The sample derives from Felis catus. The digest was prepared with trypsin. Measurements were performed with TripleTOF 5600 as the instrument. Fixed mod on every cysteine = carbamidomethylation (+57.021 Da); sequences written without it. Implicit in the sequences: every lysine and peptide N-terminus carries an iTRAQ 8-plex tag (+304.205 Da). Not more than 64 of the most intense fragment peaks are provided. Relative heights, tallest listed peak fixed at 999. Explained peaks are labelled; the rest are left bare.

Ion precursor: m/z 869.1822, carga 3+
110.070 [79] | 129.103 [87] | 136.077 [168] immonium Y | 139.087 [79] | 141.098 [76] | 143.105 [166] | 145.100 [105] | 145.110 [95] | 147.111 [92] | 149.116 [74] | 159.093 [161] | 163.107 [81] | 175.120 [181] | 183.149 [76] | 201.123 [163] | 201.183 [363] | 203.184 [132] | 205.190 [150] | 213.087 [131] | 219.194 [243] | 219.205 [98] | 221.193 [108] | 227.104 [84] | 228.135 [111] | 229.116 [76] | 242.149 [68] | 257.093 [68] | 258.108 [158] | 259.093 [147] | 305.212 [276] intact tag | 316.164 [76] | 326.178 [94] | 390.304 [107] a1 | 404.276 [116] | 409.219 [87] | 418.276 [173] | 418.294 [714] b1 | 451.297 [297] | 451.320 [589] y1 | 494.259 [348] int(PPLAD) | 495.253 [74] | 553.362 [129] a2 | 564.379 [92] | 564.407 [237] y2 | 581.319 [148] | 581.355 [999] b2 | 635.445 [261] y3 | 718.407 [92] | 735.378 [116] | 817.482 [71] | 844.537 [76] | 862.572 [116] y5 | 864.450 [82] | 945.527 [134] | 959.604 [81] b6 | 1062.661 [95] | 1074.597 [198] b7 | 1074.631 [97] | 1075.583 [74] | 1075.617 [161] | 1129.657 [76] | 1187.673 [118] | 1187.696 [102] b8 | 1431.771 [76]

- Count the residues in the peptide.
  Peptide length = 18 residues.

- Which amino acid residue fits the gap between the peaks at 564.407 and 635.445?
  Difference 71.038, in line with alanine (A) (residue mass 71.037).

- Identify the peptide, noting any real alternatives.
  - LYPPLADIQEVSINIAIK	almost certain, 99%

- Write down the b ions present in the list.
  b1, b2, b6, b7 and b8.

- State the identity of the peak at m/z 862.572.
  Ion y5 is the peak at m/z 862.572: the last 5 residues (NIAIK), charge 1+.

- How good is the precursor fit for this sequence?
  Calculated m/z 869.1857 implies an error of -4.0 ppm.